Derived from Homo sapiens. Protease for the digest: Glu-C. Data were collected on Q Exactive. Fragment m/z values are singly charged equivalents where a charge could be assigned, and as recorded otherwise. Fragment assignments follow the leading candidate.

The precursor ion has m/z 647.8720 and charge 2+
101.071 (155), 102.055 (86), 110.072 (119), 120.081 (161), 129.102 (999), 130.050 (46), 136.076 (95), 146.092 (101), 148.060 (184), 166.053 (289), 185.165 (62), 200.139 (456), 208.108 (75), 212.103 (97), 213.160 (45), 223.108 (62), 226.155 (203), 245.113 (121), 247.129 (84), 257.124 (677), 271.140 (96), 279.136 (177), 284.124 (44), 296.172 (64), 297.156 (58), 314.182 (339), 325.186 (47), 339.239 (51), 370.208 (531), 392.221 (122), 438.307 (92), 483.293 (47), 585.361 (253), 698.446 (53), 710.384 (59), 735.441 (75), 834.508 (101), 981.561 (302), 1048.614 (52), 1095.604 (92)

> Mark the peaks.
m/z 148.060: y1 +E
m/z 247.129: y2 +V
m/z 585.361: y5 +PKL
m/z 698.446: y6 +L
m/z 981.561: y9 +PAD
m/z 1095.604: y10 +N
m/z 200.139: b2 +AK
m/z 314.182: b3 +N
m/z 710.384: b7
m/z 1048.614: b10 +PKL
m/z 130.050: y1-H2O
m/z 296.172: b3-H2O
m/z 297.156: b3-NH3
m/z 284.124: int. PAD
m/z 339.239: int. LPK
m/z 438.307: int. PKLV
m/z 102.055: immonium E

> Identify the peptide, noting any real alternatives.
- AKNPADLPKLVE | 0.99

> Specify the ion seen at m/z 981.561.
Identity of m/z 981.561: y9 - the last 9 residues (PADLPKLVE), charge 1+.

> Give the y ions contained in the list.
y1, y2, y5, y6, y9 and y10.

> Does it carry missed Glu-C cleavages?
Count: 0.

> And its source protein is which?
Elongation factor 2 (EEF2, P13639), residues 511 to 522.